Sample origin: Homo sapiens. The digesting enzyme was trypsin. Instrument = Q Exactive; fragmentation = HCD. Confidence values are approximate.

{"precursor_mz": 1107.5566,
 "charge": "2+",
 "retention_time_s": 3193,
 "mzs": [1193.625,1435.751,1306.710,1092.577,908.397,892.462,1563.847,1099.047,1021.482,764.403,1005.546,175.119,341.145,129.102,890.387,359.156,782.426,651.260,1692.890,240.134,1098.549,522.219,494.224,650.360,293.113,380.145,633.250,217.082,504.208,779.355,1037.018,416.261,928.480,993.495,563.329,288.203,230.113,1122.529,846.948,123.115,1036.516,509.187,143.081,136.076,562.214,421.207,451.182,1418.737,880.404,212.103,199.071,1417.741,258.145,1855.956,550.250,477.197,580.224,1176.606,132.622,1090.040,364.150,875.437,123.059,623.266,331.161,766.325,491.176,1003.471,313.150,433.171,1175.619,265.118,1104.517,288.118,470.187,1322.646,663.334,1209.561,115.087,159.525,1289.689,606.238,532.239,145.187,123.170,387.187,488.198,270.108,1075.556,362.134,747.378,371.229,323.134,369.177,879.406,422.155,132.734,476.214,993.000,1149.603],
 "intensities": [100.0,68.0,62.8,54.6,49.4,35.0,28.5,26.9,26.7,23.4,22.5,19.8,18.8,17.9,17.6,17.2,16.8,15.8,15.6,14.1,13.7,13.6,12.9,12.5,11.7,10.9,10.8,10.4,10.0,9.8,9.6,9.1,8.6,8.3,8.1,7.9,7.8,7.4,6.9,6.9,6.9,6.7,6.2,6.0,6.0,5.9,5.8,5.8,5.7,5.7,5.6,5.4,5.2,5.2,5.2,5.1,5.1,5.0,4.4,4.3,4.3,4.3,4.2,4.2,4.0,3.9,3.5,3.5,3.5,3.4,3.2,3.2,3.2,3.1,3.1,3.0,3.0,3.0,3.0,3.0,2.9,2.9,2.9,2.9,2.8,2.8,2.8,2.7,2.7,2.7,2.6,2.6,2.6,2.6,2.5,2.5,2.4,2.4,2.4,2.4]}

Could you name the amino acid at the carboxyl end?
R, arginine.

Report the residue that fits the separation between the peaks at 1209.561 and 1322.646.
With a residue mass of 113.084, leucine or isoleucine (L/I) matches the gap of 113.085.

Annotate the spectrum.
1193.625 is y10, 1435.751 is y12, 1306.710 is y11, 1092.577 is y9, 908.397 is b8, 892.462 is y7, 1563.847 is y13, 1099.047 is prec-NH3^2+, 1021.482 is b9, 764.403 is y6, 1005.546 is y8, 175.119 is y1, 341.145 is b4-H2O, 890.387 is b8-H2O, 359.156 is b4, 782.426 is y13^2+, 651.260 is b6, 1692.890 is y14, 240.134 is internal-EK-H2O, 1098.549 is prec-H2O^2+, 522.219 is b5, 494.224 is a5, 650.360 is y5, 293.113 is internal-EY, 380.145 is internal-SEY, 633.250 is b6-H2O, 217.082 is internal-SE, 504.208 is b5-H2O, 779.355 is b7, 1037.018 is y17^2+ 13C, 416.261 is y3, 928.480 is y15^2+, 563.329 is y4, 288.203 is y2, 230.113 is b3, 1122.529 is b10, 846.948 is y14^2+, 1036.516 is y17^2+, 509.187 is internal-SEYE, 143.081 is b2, 136.076 is imm(Y), 421.207 is internal-YEK, 451.182 is internal-ASEY, 1418.737 is y12-NH3, 880.404 is a8, 212.103 is b3-H2O, 199.071 is internal-SE-H2O, 1417.741 is y12-H2O, 258.145 is internal-EK, 1855.956 is y15, 550.250 is internal-EYEK, 1176.606 is y10-NH3, 875.437 is y7-NH3, 623.266 is a6, 331.161 is a4, 1003.471 is b9-H2O, 1175.619 is y10-H2O, 265.118 is internal-EY-CO, 1104.517 is b10-H2O, 288.118 is internal-ASE, 1322.646 is b12, 1209.561 is b11, 115.087 is a2, 1289.689 is y11-NH3, 387.187 is internal-EKE, 270.108 is internal-ASE-H2O, 1075.556 is y9-NH3, 362.134 is internal-SEY-H2O, 747.378 is y6-NH3, 371.229 is internal-KEI, 369.177 is internal-EKE-H2O, 422.155 is internal-EYE, 993.000 is y16^2+

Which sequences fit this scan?
1) AASEYEKEITSLQNSFQLR, 0.99

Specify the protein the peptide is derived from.
Sarcolemmal membrane-associated protein (SLMAP, Q14BN4), residues 622 to 640.